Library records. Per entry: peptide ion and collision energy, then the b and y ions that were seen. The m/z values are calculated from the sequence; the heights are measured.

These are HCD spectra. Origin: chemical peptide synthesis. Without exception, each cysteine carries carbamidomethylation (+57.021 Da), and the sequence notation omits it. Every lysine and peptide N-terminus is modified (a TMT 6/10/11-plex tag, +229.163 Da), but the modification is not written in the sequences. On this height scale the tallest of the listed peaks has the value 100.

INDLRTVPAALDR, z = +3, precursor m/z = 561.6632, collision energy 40
"175.119","54.0" [y1]
"290.146","3.0" [y2]
"321.682","5.0" [y6^2]
"343.254","10.0" [b1]
"403.230","2.0" [y3]
"421.258","5.0" [b5^2]
"457.297","10.0" [b2]
"471.782","3.0" [b6^2]
"474.267","4.0" [y4]
"499.791","3.0" [y9^2]
"521.316","5.0" [b7^2]
"545.304","6.0" [y5]
"556.333","100.0" [y10^2]
"569.843","2.0" [b8^2]
"572.324","90.0" [b3]
"605.361","11.0" [b9^2]
"640.880","11.0" [b10^2]
"642.357","37.0" [y6]
"670.868","2.0" [y12^2]
"685.408","4.0" [b4]
"697.422","2.0" [b11^2]
"741.425","6.0" [y7]
"754.935","10.0" [b12^2]
"842.473","14.0" [y8]
"1280.752","1.0" [b10]

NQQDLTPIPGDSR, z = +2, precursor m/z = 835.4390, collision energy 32
"175.119","8.0" [y1]
"262.151","100.0" [y2]
"344.213","12.0" [b1]
"377.178","2.0" [y3]
"434.199","2.0" [y4]
"472.272","10.0" [b2]
"531.252","29.0" [y5]
"600.330","8.0" [b3]
"644.336","1.0" [y6]
"715.357","44.0" [b4]
"741.389","21.0" [y7]
"828.441","18.0" [b5]
"842.437","8.0" [y8]
"929.489","34.0" [b6]
"955.521","25.0" [y9]
"1026.542","3.0" [b7]
"1070.548","6.0" [y10]
"1139.626","25.0" [b8]
"1198.606","4.0" [y11]
"1326.665","4.0" [y12]
"1408.727","21.0" [b11]
"1495.759","2.0" [b12]

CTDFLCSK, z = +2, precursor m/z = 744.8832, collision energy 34
"376.276","22.0" [y1]
"390.201","34.0" [b1]
"463.308","25.0" [y2]
"491.249","9.0" [b2]
"606.275","100.0" [b3]
"623.338","40.0" [y3]
"736.422","28.0" [y4]
"753.344","33.0" [b4]
"866.428","25.0" [b5]
"883.491","54.0" [y5]
"998.518","13.0" [y6]
"1026.459","10.0" [b6]
"1099.566","16.0" [y7]
"1113.491","3.0" [b7]

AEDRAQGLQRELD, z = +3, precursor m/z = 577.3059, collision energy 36
"134.045","24.7" [y1]
"247.129","16.9" [y2]
"301.207","16.9" [b1]
"351.193","48.1" [b4^2]
"386.711","7.8" [b5^2]
"387.211","9.1" [y6^2]
"430.250","70.1" [b2]
"450.740","20.8" [b6^2]
"479.251","23.4" [b7^2]
"479.751","10.4" [y8^2]
"532.273","15.6" [y4]
"535.793","77.9" [b8^2]
"545.277","66.2" [b3]
"593.320","100.0" [y10^2]
"599.823","48.1" [b9^2]
"650.834","74.0" [y11^2]
"660.331","27.3" [y5]
"715.355","10.4" [y12^2]
"773.415","14.3" [y6]
"830.437","55.8" [y7]
"958.495","13.0" [y8]
"1029.532","20.8" [y9]

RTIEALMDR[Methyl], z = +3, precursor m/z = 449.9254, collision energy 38
"189.135","100.0" [y1]
"193.639","9.0" [b1^2]
"244.163","12.0" [b2^2]
"300.705","5.0" [b3^2]
"304.162","15.0" [y2]
"365.226","35.0" [b4^2]
"386.271","3.0" [b1]
"400.745","23.0" [b5^2]
"435.202","47.0" [y3]
"457.287","23.0" [b6^2]
"487.319","4.0" [b2]
"522.807","9.0" [b7^2]
"548.286","33.0" [y4]
"580.321","26.0" [b8^2]
"619.323","41.0" [y5]
"729.446","9.0" [b4]
"748.366","21.0" [y6]
"800.483","9.0" [b5]
"861.450","7.0" [y7]
"913.567","5.0" [b6]
"962.498","7.0" [y8]

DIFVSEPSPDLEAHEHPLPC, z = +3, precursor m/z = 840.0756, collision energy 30
"179.048","20.0" [y1]
"276.101","100.0" [y2]
"345.197","6.0" [b1]
"389.185","1.0" [y3]
"458.281","8.0" [b2]
"486.238","3.0" [y4]
"605.350","16.0" [b3]
"623.297","2.0" [y5]
"704.418","14.0" [b4]
"707.825","5.0" [y12^2]
"791.450","9.0" [b5]
"799.867","4.0" [y14^2]
"883.944","3.0" [b14^2]
"889.398","2.0" [y7]
"920.493","25.0" [b6]
"948.465","9.0" [b15^2]
"960.436","3.0" [y8]
"1016.994","13.0" [b16^2]
"1065.521","5.0" [b17^2]
"1089.478","2.0" [y9]
"1104.578","6.0" [b8]
"1122.063","15.0" [b18^2]
"1202.562","1.0" [y10]
"1316.657","2.0" [b10]
"1317.589","2.0" [y11]
"1414.642","4.0" [y12]
"1501.674","1.0" [y13]
"1629.821","1.0" [b13]

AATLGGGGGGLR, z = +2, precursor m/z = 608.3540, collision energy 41
"175.119","100.0" [y1]
"288.203","4.0" [y2]
"301.207","66.0" [b1]
"372.244","48.0" [b2]
"402.246","7.0" [y4]
"459.267","7.0" [y5]
"473.292","54.0" [b3]
"516.289","6.0" [y6]
"573.310","11.0" [y7]
"586.376","30.0" [b4]
"630.332","46.0" [y8]
"643.398","21.0" [b5]
"700.419","18.0" [b6]
"743.416","30.0" [y9]
"757.441","15.0" [b7]
"814.462","15.0" [b8]
"844.464","30.0" [y10]
"871.484","26.0" [b9]
"915.501","46.0" [y11]
"928.505","49.0" [b10]

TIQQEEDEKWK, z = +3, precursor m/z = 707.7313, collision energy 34
"331.218","29.0" [b1]
"376.276","32.0" [y1]
"444.302","27.0" [b2]
"460.310","26.0" [y3^2]
"524.831","100.0" [y4^2]
"562.355","20.0" [y2]
"572.361","23.0" [b3]
"582.345","16.0" [y5^2]
"646.866","18.0" [y6^2]
"711.387","6.0" [y7^2]
"775.417","8.0" [y8^2]
"780.419","19.0" [b9^2]
"829.462","15.0" [b5]
"839.446","15.0" [y9^2]
"873.459","4.0" [b10^2]
"895.988","22.0" [y10^2]
"958.504","9.0" [b6]
"1073.531","22.0" [b7]
"1202.574","4.0" [b8]

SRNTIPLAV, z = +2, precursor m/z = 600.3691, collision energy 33
"118.086","5.0" [y1]
"189.123","16.0" [y2]
"302.207","3.0" [y3]
"317.202","1.0" [b1]
"344.701","11.0" [b4^2]
"399.260","32.0" [y4]
"401.243","31.0" [b5^2]
"449.769","47.0" [b6^2]
"473.303","1.0" [b2]
"506.311","97.0" [b7^2]
"512.344","2.0" [y5]
"541.830","100.0" [b8^2]
"587.346","2.0" [b3]
"688.394","5.0" [b4]
"801.478","33.0" [b5]
"1011.615","10.0" [b7]
"1082.652","3.0" [b8]

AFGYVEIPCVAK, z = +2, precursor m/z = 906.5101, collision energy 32
"301.207","27.0" [b1]
"376.276","25.0" [y1]
"447.313","20.0" [y2]
"448.276","16.0" [b2]
"505.297","13.0" [b3]
"546.381","7.0" [y3]
"668.361","25.0" [b4]
"706.412","4.0" [y4]
"767.429","19.0" [b5]
"803.465","100.0" [y5]
"896.472","54.0" [b6]
"916.549","13.0" [y6]
"1009.556","43.0" [b7]
"1045.591","13.0" [y7]
"1144.660","8.0" [y8]
"1266.639","2.0" [b9]
"1307.723","3.0" [y9]
"1364.745","5.0" [y10]
"1436.745","2.0" [b11]
"1511.813","4.0" [y11]

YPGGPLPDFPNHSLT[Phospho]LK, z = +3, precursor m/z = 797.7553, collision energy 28
"376.276","47.0" [y1]
"393.234","64.0" [b1]
"489.360","53.0" [y2]
"504.278","9.0" [y6^2]
"604.329","15.0" [b4]
"609.826","30.0" [y8^2]
"683.360","88.0" [y9^2]
"761.388","32.0" [b12^2]
"783.458","17.0" [y4]
"789.400","31.0" [y11^2]
"804.904","29.0" [b13^2]
"814.466","56.0" [b6]
"861.446","23.0" [b14^2]
"870.490","22.0" [y5]
"894.468","9.0" [y13^2]
"1000.016","28.0" [y16^2]
"1026.546","100.0" [b8]
"1173.614","39.0" [b9]
"1218.645","9.0" [y8]
"1384.710","14.0" [b11]

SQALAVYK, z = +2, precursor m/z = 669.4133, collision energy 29
"317.202","23.0" [b1]
"376.276","40.0" [y1]
"445.261","18.0" [b2]
"516.298","52.0" [b3]
"539.339","100.0" [y2]
"629.382","66.0" [b4]
"638.407","59.0" [y3]
"700.419","81.0" [b5]
"709.445","86.0" [y4]
"799.488","78.0" [b6]
"822.529","40.0" [y5]
"893.566","21.0" [y6]
"962.551","17.0" [b7]
"1021.624","13.0" [y7]

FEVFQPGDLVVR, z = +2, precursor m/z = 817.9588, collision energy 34
"175.119","43.0" [y1]
"274.187","6.0" [y2]
"373.256","4.0" [y3]
"377.239","27.0" [b1]
"486.340","100.0" [y4]
"506.281","57.0" [b2]
"601.367","2.0" [y5]
"605.350","43.0" [b3]
"658.388","3.0" [y6]
"752.418","29.0" [b4]
"755.441","42.0" [y7]
"880.477","66.0" [b5]
"883.500","12.0" [y8]
"1030.568","24.0" [y9]
"1034.551","2.0" [b7]
"1129.636","19.0" [y10]
"1149.578","29.0" [b8]
"1258.679","18.0" [y11]
"1262.662","7.0" [b9]
"1361.730","5.0" [b10]
"1460.799","6.0" [b11]

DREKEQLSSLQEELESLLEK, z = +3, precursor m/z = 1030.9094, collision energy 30
"345.197","18.0" [b1]
"376.276","77.0" [y1]
"494.303","7.0" [b4^2]
"501.298","3.0" [b2]
"505.318","61.0" [y2]
"558.824","30.0" [b5^2]
"618.402","65.0" [y3]
"622.854","13.0" [b6^2]
"630.341","9.0" [b3]
"679.396","16.0" [b7^2]
"722.912","15.0" [b8^2]
"723.898","4.0" [y10^2]
"731.486","25.0" [y4]
"766.428","25.0" [b9^2]
"818.518","65.0" [y5]
"822.970","35.0" [b10^2]
"886.999","54.0" [b11^2]
"947.561","48.0" [y6]
"951.520","68.0" [b12^2]
"1016.042","100.0" [b13^2]
"1060.645","30.0" [y7]
"1072.584","48.0" [b14^2]
"1137.105","61.0" [b15^2]
"1180.621","32.0" [b16^2]
"1189.688","19.0" [y8]
"1231.194","6.0" [y17^2]
"1237.163","22.0" [b17^2]
"1293.705","15.0" [b18^2]
"1318.730","15.0" [y9]
"1358.226","11.0" [b19^2]
"1444.816","3.0" [b8]
"1446.789","7.0" [y10]
"1733.937","3.0" [y13]